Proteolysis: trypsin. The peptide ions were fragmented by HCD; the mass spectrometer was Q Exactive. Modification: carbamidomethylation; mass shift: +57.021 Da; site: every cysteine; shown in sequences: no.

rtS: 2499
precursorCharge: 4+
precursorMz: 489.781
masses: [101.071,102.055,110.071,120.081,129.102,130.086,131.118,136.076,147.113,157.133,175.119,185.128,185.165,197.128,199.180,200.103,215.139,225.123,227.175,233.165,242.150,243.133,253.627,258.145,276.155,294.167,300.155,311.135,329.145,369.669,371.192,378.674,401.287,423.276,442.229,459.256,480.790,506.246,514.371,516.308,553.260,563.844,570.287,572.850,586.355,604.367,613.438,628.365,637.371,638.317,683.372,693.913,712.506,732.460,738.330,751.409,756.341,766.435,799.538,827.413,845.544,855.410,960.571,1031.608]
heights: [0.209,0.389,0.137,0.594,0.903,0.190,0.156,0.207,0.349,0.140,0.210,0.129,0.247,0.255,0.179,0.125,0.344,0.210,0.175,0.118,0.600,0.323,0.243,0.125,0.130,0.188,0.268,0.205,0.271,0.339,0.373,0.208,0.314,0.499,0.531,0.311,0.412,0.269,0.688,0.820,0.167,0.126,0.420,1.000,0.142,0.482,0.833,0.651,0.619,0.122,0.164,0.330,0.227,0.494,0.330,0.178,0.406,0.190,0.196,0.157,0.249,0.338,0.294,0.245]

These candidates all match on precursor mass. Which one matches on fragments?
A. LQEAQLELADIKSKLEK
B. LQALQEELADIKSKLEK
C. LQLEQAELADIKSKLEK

Selected: A, LQEAQLELADIKSKLEK. b and y ions matched in the spectrum: 18 for A, 14 for B and 14 for C.

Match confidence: confident, 99%
Fragment ions: {"y1": 147.113, "y2": 276.155, "y5": 604.367, "y6": 732.460, "y7": 845.544, "y7^2": 423.276, "y8": 960.571, "y8^2": 480.790, "y9": 1031.608, "y9^2": 516.308, "y10^2": 572.850, "y11^2": 637.371, "y12^2": 693.913, "b2": 242.150, "b3": 371.192, "b4": 442.229, "b5": 570.287, "b6": 683.372, "y1-18": 129.102, "y1-17": 130.086, "y2-18": 258.145, "y5-18": 586.355, "y10-18^2": 563.844, "y11-18^2": 628.365, "b2-17": 225.123, "b5-17": 553.260, "int LA-28": 157.133, "int LA": 185.128, "int AQ": 200.103, "int LE-28": 215.139, "int LE": 243.133, "int LAD": 300.155, "int QEA-18": 311.135, "int QEA": 329.145, "imm Q": 101.071, "imm E": 102.055}
Another precursor seems to contribute: RHPDYSVVLLLR [z=3] - y1 175.119, b2 294.167, y3 401.287, b4 506.246, y4 514.371, y5 613.438, y6 712.506, b6 756.341, y7 799.538, b7 855.410